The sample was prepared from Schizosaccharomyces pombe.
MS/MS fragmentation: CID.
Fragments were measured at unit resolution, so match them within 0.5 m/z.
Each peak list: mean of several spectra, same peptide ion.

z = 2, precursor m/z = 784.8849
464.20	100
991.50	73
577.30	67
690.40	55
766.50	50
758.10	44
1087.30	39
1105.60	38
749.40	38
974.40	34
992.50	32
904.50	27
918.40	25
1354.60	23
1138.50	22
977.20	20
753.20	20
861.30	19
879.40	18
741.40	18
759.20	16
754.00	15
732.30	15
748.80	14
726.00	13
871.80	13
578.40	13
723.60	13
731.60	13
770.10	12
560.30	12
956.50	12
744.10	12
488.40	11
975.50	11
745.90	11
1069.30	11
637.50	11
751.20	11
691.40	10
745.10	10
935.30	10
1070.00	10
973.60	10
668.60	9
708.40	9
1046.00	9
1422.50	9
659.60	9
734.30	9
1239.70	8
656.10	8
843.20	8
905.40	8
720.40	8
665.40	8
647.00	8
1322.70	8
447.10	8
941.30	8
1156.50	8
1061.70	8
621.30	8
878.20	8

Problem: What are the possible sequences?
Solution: TLDTFSDVLIC(cam)ER
ID confidence: 99%
Close rivals: none

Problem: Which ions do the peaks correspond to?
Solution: 464.20 is y3 | 577.30 is y4 | 690.40 is y5 | 904.50 is y7 | 991.50 is y8 | 1138.50 is y9 | 1239.70 is y10 | 1354.60 is y11 | 665.40 is b6 | 879.40 is b8 | 1105.60 is b10 | 560.30 is b5-H2O or y4-NH3 | 974.40 is b9-H2O or y8-NH3 | 691.40 is y5 isotope | 905.40 is y7 isotope

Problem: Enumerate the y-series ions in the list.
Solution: y3, y4, y5, y7, y8, y9, y10 and y11.